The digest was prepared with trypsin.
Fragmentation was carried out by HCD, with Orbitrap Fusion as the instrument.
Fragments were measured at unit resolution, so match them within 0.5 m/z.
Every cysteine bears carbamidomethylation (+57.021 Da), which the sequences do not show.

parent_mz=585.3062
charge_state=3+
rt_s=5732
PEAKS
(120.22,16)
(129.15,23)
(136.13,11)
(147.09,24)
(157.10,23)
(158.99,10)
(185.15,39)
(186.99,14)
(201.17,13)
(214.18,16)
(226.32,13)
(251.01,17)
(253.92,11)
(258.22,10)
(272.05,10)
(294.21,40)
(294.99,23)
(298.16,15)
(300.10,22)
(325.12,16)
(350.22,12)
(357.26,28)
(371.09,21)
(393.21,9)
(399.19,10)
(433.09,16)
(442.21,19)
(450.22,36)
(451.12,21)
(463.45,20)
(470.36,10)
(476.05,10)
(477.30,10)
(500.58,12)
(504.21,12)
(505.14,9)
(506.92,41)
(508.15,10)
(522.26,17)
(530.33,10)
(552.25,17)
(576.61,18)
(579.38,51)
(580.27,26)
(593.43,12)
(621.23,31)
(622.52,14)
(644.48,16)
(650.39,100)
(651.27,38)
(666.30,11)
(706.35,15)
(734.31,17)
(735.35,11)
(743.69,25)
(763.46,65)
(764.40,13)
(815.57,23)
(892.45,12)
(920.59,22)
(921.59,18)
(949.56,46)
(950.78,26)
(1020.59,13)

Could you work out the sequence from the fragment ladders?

The neutral mass is 1752.897 Da for the 3+ precursor at m/z 585.3062.

y ions in order from the C-terminus, measured from water plus a proton (19.018):
y1 147.09: +128.07 = K/Q
y2 294.21: +147.12 = F
y3 393.21: +99.00 = V
y4 450.22: +57.01 = G
y5 579.38: +129.16 = E
y6 650.39: +71.01 = A
y7 763.46: +113.07 = L/I
y? 949.56: +186.10 = possibly W, or A + D, or E + G, or S + V
y? 1020.59: +71.03 = A
Intact peptide (MH+) less the final y ion: 733.31 = residues left unassigned

b ions: N-terminus first, starting mass one proton (1.007):
b? 157.10: +156.09 = possibly R, or G + V
b? 522.26: +365.16 = residues left unassigned
b? 621.23: +98.97 = V
b? 734.31: +113.08 = L/I
b? 920.59: +186.28 = possibly W, or A + D, or E + G, or S + V

The complement of y 949.56 lies 115.24 from b 920.59: D
The complement of y 763.46 lies 70.86 from b 920.59: A

The steps fix <gap 156.09><gap 365.16>VLADALAEGVF(K/Q), where a mass stands for residues that they leave open. Mass does not tell L from I, so L stands for either.

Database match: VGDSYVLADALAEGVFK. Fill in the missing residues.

156.09 = VG (calculated 156.090)
365.16 = DSY (calculated 365.122)
Its calculated mass is 1752.893 Da, and the precursor gives 1752.897.

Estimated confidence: confident, 99%
Assigned peaks:
147.09,y1
294.21,y2
393.21,y3
450.22,y4
579.38,y5
650.39,y6
763.46,y7
949.56,y9
1020.59,y10
157.10,b2
522.26,b5
621.23,b6
734.31,b7
920.59,b9
504.21,b5-H2O
129.15,a2 or y1-H2O
120.22,immonium F
136.13,immonium Y
580.27,y5 isotope
651.27,y6 isotope
764.40,y7 isotope